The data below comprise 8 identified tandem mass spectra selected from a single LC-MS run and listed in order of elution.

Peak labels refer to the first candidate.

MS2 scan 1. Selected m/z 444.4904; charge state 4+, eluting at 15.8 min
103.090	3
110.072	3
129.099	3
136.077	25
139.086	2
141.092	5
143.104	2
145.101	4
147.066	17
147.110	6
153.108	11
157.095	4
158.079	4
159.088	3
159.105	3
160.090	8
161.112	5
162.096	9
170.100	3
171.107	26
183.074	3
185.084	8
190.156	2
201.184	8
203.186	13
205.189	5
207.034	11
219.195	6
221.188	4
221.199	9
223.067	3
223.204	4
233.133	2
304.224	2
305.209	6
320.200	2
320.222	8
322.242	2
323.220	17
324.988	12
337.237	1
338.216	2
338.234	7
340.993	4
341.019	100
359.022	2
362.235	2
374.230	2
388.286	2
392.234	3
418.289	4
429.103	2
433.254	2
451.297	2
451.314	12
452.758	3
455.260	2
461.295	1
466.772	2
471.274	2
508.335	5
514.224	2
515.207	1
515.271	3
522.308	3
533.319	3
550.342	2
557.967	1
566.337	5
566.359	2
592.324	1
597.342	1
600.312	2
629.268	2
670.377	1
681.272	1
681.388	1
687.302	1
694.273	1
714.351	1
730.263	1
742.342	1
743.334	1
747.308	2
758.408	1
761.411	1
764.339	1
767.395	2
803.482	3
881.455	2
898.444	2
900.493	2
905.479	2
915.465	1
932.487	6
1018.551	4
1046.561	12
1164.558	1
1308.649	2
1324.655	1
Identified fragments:
451.314: y1 +K[iTRAQ8plex]
566.337: y2 +D
418.289: b1 +[iTRAQ8plex]-I
533.319: b2 +D
803.482: b4 +RN
932.487: b5 +E
1046.561: b6 +N
1324.655: b8 +YD
915.465: b5-NH3
515.271: b6-NH3++
1018.551: a6
136.077: immonium Y
305.209: cleaved tag
What it could be:
  [iTRAQ8plex]-IDRNENYDK[iTRAQ8plex], probability 0.90

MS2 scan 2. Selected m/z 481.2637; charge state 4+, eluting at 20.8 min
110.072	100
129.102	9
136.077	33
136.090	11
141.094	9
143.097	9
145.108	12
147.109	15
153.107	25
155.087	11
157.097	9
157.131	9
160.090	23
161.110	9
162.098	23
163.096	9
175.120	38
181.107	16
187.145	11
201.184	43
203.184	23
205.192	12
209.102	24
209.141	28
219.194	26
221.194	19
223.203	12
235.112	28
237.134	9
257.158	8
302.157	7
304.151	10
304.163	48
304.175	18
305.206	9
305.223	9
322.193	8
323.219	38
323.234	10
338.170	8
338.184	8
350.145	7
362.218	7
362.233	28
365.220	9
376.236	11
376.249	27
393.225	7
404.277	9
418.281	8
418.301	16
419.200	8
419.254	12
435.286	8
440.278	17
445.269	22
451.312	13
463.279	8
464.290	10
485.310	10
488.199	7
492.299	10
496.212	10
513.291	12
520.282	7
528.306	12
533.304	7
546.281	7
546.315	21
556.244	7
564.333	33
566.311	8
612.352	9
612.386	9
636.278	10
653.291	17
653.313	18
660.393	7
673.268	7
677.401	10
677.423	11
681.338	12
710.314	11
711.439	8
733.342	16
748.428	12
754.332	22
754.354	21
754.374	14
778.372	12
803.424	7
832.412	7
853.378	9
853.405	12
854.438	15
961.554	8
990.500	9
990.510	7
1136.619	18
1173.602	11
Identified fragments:
175.120: y1 +R
304.163: y2 +E
556.244: y4 +HD
653.291: y5 +P
754.354: y6 +T
853.405: y7 +V
362.233: b1 +[iTRAQ8plex]-G
463.279: b2 +T
564.333: b3 +T
677.423: b4 +L
636.278: y5-NH3
445.269: b2-H2O
546.315: b3-H2O
435.286: a2
338.184: int HVT
350.145: int PHD
393.225: int ALAH
110.072: immonium H
What it could be:
  [iTRAQ8plex]-GTTLALAHVTPHDER, probability 0.99

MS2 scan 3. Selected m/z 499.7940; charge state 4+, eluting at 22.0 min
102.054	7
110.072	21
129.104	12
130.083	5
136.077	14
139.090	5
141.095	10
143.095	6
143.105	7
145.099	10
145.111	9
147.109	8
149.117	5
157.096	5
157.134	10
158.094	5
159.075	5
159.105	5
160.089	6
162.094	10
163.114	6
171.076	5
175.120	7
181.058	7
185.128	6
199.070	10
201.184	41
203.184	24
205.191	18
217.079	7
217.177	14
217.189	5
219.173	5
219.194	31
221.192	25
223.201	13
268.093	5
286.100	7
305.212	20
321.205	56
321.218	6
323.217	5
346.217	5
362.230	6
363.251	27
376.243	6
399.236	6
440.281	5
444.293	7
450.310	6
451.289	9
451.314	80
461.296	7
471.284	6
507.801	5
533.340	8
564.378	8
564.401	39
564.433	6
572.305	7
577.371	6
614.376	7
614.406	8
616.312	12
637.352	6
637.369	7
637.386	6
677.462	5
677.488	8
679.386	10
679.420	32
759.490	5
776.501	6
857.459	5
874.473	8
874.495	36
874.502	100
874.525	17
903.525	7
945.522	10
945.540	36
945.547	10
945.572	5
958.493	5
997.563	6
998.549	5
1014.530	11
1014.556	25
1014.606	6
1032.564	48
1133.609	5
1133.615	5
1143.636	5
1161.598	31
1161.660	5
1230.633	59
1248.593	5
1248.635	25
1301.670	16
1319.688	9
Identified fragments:
451.314: y1 +K[iTRAQ8plex]
564.401: y2 +L
677.488: y3 +L
759.490: b5
874.502: b6 +D
945.540: b7 +A
1032.564: b8 +S
1161.598: b9 +E
1248.635: b10 +S
1319.688: b11 +A
1014.556: b8-H2O
572.305: b9-H2O++
1230.633: b10-H2O
616.312: b10-NH3++
1301.670: b11-H2O
1133.615: a9
102.054: immonium E
305.212: cleaved tag
What it could be:
  [iTRAQ8plex]-RAVAGDASESALLK[iTRAQ8plex], probability 0.99

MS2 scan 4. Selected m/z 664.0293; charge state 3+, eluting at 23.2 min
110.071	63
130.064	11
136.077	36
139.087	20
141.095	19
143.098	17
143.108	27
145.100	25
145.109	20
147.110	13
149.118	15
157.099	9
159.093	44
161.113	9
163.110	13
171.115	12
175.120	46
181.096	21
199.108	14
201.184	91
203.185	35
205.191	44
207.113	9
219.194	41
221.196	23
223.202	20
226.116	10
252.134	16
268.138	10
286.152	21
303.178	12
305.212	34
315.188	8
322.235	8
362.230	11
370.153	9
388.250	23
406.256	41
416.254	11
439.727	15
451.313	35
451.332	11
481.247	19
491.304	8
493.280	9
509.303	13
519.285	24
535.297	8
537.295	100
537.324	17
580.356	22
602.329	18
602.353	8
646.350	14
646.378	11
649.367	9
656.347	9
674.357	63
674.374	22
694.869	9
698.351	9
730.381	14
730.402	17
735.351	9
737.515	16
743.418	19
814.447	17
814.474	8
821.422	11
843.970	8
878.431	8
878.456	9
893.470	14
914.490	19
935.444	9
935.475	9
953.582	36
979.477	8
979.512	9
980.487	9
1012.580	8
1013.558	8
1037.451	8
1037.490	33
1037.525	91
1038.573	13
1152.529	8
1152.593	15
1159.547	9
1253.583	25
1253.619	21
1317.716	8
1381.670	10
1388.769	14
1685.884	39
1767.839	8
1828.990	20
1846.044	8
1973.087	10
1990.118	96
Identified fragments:
175.120: y1 +R
303.178: y2 +Q
416.254: y3 +I
602.329: y4 +W
730.402: y6 +GA
893.470: y7 +Y
980.487: y8 +S
1037.525: y9 +G
1152.529: y10 +D
1253.583: y11 +T
737.515: b1 +[iTRAQ8plex]-K[iTRAQ8plex]
953.582: b3 +TD
1317.716: b7
1388.769: b8 +A
286.152: y2-NH3
656.347: y5-NH3
136.077: immonium Y
159.093: immonium W
305.212: cleaved tag
What it could be:
  [iTRAQ8plex]-K[iTRAQ8plex]TDGSYGAWIQR, probability 0.90

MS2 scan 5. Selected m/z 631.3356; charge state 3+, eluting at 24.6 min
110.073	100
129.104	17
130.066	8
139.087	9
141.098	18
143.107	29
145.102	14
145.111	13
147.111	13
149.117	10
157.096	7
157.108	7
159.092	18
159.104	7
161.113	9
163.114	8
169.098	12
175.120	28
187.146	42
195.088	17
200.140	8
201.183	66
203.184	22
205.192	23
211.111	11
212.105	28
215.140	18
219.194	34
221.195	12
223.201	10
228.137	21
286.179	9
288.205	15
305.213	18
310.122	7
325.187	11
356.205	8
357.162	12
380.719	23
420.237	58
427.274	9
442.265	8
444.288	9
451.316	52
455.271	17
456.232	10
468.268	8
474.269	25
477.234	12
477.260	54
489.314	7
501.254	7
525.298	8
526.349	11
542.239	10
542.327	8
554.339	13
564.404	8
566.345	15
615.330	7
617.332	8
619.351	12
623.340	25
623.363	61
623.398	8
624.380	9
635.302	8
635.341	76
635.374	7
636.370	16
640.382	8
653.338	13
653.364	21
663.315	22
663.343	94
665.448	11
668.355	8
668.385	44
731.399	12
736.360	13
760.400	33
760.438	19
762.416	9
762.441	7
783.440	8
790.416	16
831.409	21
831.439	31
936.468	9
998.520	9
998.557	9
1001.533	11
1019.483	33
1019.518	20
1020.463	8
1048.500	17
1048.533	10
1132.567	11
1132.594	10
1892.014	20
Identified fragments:
451.316: y1 +K[iTRAQ8plex]
566.345: y2 +D
623.363: y3 +G
760.438: y4 +H
380.719: y4++
1132.594: y8
615.330: y9++ +P
420.237: b1 +[iTRAQ8plex]-D
477.260: b2 +G
663.343: b3 +W
760.400: b4 +P
831.439: b5 +A
1019.483: b7 +MG
1132.567: b8 +I
635.341: a3
110.073: immonium H
159.092: immonium W
305.213: cleaved tag
What it could be:
  [iTRAQ8plex]-DGWPAMGIHGDK[iTRAQ8plex], probability 0.99

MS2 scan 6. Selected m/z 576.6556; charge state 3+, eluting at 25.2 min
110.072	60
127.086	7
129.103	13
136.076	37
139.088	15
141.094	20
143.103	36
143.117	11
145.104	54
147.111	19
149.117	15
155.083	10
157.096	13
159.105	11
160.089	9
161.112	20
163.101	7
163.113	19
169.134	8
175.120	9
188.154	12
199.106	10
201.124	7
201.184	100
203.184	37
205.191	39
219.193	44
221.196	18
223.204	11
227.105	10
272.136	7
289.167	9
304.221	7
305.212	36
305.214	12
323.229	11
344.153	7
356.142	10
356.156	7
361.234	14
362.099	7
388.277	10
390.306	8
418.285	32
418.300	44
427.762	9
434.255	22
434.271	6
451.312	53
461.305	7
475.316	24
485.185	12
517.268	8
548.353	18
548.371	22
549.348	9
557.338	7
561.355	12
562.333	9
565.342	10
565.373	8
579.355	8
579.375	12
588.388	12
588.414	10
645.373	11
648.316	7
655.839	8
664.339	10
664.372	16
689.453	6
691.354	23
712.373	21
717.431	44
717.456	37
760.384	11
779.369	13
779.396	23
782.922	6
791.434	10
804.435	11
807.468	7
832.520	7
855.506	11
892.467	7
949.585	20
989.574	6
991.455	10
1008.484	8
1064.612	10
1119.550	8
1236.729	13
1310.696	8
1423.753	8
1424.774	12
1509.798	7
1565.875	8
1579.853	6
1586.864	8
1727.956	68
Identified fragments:
451.312: y1 +K[iTRAQ8plex]
565.373: y2 +N
361.234: y3++ +R
949.585: y5 +LD
1064.612: y6 +D
1310.696: y8 +MD
655.839: y8++
418.300: b1 +[iTRAQ8plex]-L
549.348: b2 +M
664.372: b3 +D
779.396: b4 +D
892.467: b5 +L
390.306: a1
305.214: cleaved tag
What it could be:
  [iTRAQ8plex]-LMDDLDRNK[iTRAQ8plex], probability 0.90

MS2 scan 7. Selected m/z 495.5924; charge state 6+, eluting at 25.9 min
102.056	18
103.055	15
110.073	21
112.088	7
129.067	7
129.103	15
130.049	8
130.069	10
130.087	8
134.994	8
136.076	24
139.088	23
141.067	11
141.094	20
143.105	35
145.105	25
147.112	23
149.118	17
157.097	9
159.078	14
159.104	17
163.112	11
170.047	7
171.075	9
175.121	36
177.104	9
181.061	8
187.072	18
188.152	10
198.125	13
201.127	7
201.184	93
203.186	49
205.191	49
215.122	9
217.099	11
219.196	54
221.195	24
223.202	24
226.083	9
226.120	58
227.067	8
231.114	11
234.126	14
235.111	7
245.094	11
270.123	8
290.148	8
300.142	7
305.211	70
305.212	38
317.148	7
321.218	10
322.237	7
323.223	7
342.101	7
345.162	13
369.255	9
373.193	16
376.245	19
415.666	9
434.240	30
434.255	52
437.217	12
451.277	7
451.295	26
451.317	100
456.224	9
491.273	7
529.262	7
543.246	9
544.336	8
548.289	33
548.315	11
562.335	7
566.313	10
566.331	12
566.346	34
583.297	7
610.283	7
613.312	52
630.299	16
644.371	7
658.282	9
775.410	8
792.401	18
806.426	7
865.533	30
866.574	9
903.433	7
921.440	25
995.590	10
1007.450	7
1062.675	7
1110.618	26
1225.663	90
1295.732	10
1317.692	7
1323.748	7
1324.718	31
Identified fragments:
451.317: y1 +K[iTRAQ8plex]
566.346: y2 +D
434.255: b1 +[iTRAQ8plex]-E
995.590: b3 +K[iTRAQ8plex]E
1110.618: b4 +D
1225.663: b5 +D
1324.718: b6 +V
775.410: b8++ +PQ
921.440: y14-NH3++
102.056: immonium E
305.212: cleaved tag
What it could be:
  [iTRAQ8plex]-EK[iTRAQ8plex]EDDVPQFTSAGENFDK[iTRAQ8plex], probability 0.90

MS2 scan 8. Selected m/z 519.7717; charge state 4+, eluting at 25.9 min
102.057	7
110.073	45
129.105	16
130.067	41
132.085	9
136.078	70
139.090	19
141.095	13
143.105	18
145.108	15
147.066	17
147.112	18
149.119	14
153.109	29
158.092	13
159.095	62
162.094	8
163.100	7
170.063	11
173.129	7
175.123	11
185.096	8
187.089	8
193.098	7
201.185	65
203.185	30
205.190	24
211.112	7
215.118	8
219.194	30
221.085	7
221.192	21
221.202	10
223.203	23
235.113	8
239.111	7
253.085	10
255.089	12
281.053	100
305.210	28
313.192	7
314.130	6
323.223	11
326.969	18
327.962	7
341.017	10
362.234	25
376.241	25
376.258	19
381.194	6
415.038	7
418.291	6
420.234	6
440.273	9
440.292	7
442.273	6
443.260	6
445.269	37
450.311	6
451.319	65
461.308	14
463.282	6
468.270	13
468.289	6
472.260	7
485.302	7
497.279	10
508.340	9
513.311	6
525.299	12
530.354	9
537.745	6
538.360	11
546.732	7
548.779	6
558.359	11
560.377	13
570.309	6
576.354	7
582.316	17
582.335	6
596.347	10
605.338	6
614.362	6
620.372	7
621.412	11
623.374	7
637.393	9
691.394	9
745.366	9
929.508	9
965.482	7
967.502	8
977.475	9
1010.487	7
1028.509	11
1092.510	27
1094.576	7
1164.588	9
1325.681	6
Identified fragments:
451.319: y1 +K[iTRAQ8plex]
637.393: y2 +W
443.260: y4++ +TF
513.311: b2 +[iTRAQ8plex]-AH
614.362: b3 +T
381.194: b4++ +M[Oxidation]
977.475: b6 +TD
1092.510: b7 +D
620.372: y2-NH3
596.347: b3-H2O
537.745: b7-H2O++
110.073: immonium H
What it could be:
  [iTRAQ8plex]-AHTM[Oxidation]TDDVTFWK[iTRAQ8plex], probability 0.90

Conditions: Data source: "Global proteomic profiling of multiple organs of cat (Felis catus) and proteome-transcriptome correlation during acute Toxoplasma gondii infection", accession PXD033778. Sample origin: Felis catus. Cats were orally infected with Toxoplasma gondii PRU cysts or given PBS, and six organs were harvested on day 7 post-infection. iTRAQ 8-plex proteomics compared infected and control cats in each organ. Tissue lysed in urea/thiourea, trypsin digestion, 8-plex iTRAQ labelling, SCX into 20 fractions, nanoLC on C18, TripleTOF 5600 data-dependent acquisition. Sample details: time: 7 days post-infection. Protease for the digest: trypsin. MS used: TripleTOF 5600.